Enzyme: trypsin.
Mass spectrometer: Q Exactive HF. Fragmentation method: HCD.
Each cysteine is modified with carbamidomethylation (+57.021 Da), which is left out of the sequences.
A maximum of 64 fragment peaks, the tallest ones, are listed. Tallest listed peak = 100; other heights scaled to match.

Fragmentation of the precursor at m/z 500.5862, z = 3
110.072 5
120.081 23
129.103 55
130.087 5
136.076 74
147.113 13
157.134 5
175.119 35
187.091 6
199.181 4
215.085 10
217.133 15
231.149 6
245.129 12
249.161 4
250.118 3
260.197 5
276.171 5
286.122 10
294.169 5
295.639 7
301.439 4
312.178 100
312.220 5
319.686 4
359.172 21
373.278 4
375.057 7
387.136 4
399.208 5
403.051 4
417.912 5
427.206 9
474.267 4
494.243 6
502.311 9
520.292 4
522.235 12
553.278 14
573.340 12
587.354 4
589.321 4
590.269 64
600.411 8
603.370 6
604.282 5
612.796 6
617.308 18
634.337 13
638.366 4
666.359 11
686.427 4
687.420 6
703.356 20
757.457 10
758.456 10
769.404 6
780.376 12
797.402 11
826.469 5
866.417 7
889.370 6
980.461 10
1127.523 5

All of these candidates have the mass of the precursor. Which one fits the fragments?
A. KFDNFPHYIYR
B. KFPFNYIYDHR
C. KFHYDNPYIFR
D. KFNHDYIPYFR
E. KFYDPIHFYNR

Answer: B

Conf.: 0.99
Ions assigned:
  312.178 y2+
  136.076 imm Y
  590.269 y4+
  175.119 y1+
  120.081 imm F
  359.172 internal PFN
  703.356 y5+
  617.308 b5-NH3+
  217.133 internal FP-CO
  634.337 b5+
  245.129 internal FP
  522.235 internal PFNY
  780.376 b6-NH3+
  797.402 b6+
  980.461 y7+
  427.206 y3+
  866.417 y6+
  295.639 y4++
  612.796 y9++
  769.404 a6+
  1127.523 y8+
  276.171 b2+
  604.282 y9-NH3++
  110.072 imm H
  399.208 b6++
  294.169 y2-H2O+
  520.292 b4+